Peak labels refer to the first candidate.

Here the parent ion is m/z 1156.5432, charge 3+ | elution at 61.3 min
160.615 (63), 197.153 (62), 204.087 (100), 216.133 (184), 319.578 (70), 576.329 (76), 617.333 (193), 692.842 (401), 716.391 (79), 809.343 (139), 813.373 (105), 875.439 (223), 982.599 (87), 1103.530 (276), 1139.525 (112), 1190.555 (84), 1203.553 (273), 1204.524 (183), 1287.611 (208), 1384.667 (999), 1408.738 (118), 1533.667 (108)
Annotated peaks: int. SK at 216.13 | y5 at 576.33 | y13(2+) at 692.84 | b8 at 813.37 | y8 at 875.44 | y10 at 1103.53 | b22(2+) at 1139.53 | y11 at 1190.56 | b12 at 1203.55 | y12 at 1287.61 | y13 at 1384.67 | b15 at 1533.67
Peptide candidates:
* LSSVSSHDSGFVSQDATYSKPPSPMPSDITSQK (probable)
PTMs: none; Elemental formula: C148H231N39O55S; Calculated mass: 3466.6198 Da; Mass error: -3.5 ppm; Intensity explained: 74%; From protein: Protein MTSS 2 (MTSS2, Q765P7); Species: Homo sapiens; Observed mass: 3466.608 Da; Residues the ladder does not order: L1-D8, S9-V12, S13-D15, A16-K20, P24-M25, P26-D28, I29-K33

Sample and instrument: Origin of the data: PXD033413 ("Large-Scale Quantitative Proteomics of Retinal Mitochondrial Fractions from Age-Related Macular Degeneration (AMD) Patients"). The sample was sourced from Homo sapiens. Sample details: material: retinal pigment epithelium, organelle-enriched fraction; clinical group: early AMD (Minnesota Grading System stage 2). The digesting enzyme was trypsin. The mass spectrometer used for acquisition was Orbitrap Fusion Lumos.